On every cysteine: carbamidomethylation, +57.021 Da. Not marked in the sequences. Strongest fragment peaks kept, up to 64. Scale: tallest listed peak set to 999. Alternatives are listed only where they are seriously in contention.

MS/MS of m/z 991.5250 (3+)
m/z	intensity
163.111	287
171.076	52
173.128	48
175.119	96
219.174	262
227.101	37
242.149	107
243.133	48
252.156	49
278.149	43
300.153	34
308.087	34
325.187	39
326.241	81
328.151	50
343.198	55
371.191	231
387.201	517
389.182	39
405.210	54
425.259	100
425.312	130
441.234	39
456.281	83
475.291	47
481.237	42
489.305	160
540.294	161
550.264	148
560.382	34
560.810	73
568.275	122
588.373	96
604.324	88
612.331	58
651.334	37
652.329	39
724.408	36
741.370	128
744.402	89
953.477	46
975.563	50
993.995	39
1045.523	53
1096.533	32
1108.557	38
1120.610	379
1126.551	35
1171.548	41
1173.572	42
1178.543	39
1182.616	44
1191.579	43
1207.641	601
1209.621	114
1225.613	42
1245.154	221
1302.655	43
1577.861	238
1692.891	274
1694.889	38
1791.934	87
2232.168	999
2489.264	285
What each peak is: 175.119 = y1 +R, 425.259 = y3 +HI, 540.294 = y4 +D, 724.408 = y6 +AI, 1120.610 = y10, 560.810 = y10 2+, 1207.641 = y11 +S, 604.324 = y11 2+, 1577.861 = y15, 1692.891 = y16 +N(+0.98), 1791.934 = y17 +V, 2232.168 = y21, 2489.264 = y24 +GAE, 1245.154 = y24 2+, 242.149 = b3 +AGL, 371.191 = b4 +E, 612.331 = b7 +LGA, 741.370 = b8 +E, 343.198 = a4, 227.101 = int EP, 243.133 = int LE, 300.153 = int GLE, 328.151 = int PET, 441.234 = int PETI
Putative IDs: {"AGLELGAEPETIVN(+0.98)SGLISPEGLAIDHIR": "98%"}
Modifications: deamidation on N14; Bond coverage: 14 of 28; Source protein: Nidogen-2 (NID2, Q14112); Position in protein: 1169-1197; Organism: Homo sapiens; Order not shown by the fragments: A1-L3, G6-A7, P9-I12, S15-I18, P20-L23, A24-I25, H27-I28

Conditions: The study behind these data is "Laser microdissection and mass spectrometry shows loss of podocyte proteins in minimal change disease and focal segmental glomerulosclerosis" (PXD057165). In terms of species, the sample is from Homo sapiens. Recorded for this sample: material: kidney glomeruli (laser-microdissected, FFPE biopsy); clinical group: primary focal segmental glomerulosclerosis. The proteins underwent trypsin digestion. MS/MS acquired on Q Exactive.